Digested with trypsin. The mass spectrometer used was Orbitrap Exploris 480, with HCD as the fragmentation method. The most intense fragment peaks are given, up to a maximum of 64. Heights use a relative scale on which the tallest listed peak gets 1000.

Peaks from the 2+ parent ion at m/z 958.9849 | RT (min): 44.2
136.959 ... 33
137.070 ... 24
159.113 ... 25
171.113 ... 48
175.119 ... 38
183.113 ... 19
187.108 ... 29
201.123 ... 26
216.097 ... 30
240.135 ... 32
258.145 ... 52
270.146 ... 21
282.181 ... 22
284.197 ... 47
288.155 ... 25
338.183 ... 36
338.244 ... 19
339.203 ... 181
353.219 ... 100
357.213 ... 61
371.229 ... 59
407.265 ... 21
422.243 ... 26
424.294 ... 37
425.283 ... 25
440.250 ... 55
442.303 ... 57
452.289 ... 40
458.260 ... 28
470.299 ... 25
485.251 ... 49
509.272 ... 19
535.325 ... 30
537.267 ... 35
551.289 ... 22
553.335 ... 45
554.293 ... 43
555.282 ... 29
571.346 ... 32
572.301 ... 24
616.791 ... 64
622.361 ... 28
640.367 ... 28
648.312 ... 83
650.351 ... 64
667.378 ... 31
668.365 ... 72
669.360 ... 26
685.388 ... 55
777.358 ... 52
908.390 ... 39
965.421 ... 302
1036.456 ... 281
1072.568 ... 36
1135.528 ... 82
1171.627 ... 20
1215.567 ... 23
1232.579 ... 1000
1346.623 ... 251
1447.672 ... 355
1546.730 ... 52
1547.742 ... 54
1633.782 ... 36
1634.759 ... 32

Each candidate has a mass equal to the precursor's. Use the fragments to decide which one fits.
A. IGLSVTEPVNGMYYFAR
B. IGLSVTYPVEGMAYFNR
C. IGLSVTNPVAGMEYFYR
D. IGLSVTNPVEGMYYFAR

Choose C, IGLSVTNPVAGMEYFYR. The number of matched b and y ions is 10 for A, 10 for B, 21 for C and 15 for D.

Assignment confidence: near certain
Ion assignments: {"y1+": 175.12, "y2+": 338.18, "y3+": 485.25, "y4+": 648.31, "y5+": 777.36, "y6+": 908.39, "y7+": 965.42, "y8+": 1036.46, "y9+": 1135.53, "y10+": 1232.58, "y10++": 616.79, "y11+": 1346.62, "y12+": 1447.67, "y13+": 1546.73, "y14+": 1633.78, "b2+": 171.11, "b3+": 284.20, "b4+": 371.23, "b5+": 470.30, "b6+": 571.35, "b7+": 685.39, "b4-H2O+": 353.22, "b5-H2O+": 452.29, "b6-H2O+": 553.34, "b7-H2O+": 667.38, "b7-NH3+": 668.37, "a5+": 442.30, "SV-CO internal": 159.11, "LS-H2O internal": 183.11, "SV internal": 187.11, "LS internal": 201.12, "TN internal": 216.10, "GLS-H2O internal": 240.14, "GLS internal": 258.15, "SVT-H2O internal": 270.15, "SVT internal": 288.16, "GLSV internal": 357.21, "y13+ M+1": 1547.74}